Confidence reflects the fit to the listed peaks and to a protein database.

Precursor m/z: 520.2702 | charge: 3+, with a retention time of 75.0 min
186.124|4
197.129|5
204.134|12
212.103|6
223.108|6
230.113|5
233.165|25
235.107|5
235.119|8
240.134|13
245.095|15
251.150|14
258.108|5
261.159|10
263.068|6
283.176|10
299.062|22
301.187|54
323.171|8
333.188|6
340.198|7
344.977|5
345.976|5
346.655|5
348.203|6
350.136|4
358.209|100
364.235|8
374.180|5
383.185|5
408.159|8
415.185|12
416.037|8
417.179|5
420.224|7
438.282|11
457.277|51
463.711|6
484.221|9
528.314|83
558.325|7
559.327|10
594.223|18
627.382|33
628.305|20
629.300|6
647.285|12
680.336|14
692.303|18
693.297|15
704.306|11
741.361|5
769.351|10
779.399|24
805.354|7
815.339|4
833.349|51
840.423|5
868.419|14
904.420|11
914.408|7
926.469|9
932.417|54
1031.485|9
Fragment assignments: 204.134 y2 +GK; 301.187 y3 +P; 358.209 y4 +G; 457.277 y5 +V; 528.314 y6 +A; 627.382 y7 +V; 240.134 b2 +(pyro)-EK; 484.221 b4 +PM(ox); 647.285 b5 +Y; 704.306 b6 +G; 833.349 b7 +E; 417.179 b7^2+; 932.417 b8 +V; 1031.485 b9 +V; 186.124 y2-H2O; 283.176 y3-H2O; 340.198 y4-H2O; 223.108 b2-NH3; 420.224 b4-CH4SO; 769.351 b7-CH4SO; 815.339 b7-H2O; 868.419 b8-CH4SO; 914.408 b8-H2O; 805.354 a7; 904.420 a8; 212.103 internal GPG; 245.095 internal PM(ox); 350.136 internal YGE; 408.159 internal PM(ox)Y; 594.223 internal PM(ox)YGE
Match: (pyro)-EKPM(ox)YGEVVAVGPGK
P(correct): 0.65
Could also be: none found
Neutral mass: 1557.789 Da

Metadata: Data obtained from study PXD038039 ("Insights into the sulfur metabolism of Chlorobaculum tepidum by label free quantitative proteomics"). In terms of species, the sample is from Chlorobaculum tepidum TLS. The sample: material: whole cell lysate; time: 40 hours post incubation. Protein cleavage by trypsin. Fragmentation technique: HCD.